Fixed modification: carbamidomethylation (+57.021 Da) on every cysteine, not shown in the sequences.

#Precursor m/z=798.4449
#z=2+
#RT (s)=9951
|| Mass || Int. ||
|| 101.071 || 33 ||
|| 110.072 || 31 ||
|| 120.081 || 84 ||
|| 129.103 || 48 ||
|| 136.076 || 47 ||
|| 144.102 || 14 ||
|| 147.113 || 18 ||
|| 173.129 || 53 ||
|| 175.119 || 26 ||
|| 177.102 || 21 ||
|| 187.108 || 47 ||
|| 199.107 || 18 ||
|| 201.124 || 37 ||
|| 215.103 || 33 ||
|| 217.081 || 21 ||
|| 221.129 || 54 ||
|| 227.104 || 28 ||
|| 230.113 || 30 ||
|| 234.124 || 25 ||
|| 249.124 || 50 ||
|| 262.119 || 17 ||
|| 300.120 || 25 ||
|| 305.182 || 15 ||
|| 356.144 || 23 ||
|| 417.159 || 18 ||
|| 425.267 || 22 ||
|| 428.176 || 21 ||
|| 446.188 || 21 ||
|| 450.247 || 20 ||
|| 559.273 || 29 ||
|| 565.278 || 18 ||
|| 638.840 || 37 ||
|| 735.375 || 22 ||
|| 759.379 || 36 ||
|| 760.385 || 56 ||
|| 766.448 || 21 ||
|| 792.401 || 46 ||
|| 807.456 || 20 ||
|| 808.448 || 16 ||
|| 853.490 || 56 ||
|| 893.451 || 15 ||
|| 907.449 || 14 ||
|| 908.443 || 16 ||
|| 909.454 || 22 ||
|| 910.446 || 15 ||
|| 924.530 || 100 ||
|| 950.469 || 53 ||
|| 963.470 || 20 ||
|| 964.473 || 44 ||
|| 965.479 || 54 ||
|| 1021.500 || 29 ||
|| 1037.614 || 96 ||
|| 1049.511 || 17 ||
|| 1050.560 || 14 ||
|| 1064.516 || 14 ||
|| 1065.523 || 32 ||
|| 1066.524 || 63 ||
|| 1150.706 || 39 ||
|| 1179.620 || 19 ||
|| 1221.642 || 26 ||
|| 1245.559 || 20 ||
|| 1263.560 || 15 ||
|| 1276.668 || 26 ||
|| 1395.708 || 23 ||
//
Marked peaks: y1 at 175.119, y3 at 425.267, y6 at 766.448, y7 at 853.490, y8 at 924.530, y9 at 1037.614, y10 at 1150.706, b2 at 217.081, b4 at 446.188, b5 at 559.273, b3-H2O at 300.120, b4-H2O at 428.176, Q immonium at 101.071, H immonium at 110.072
Peptide matches:
  DTTQLLASELVHLR - firm, 99%
PTMs: none
Elemental formula: C69H118N20O23
Theoretical neutral mass: 1594.8679 Da
Bonds covered: 8 of 13
Probable co-eluting peptide: DVSDLTGFPEMLGGR, charge 2, m/z 797.38; its peaks: b2 at 215.103, b4 at 417.159, y7 at 759.379, y9 at 963.470, y10 at 1064.516

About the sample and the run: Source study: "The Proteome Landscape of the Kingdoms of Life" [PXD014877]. Conditions of this sample: organism: Gallus gallus; fraction: high-pH fraction 7. Enzyme: trypsin. How were the spectra acquired? On Q Exactive, using HCD.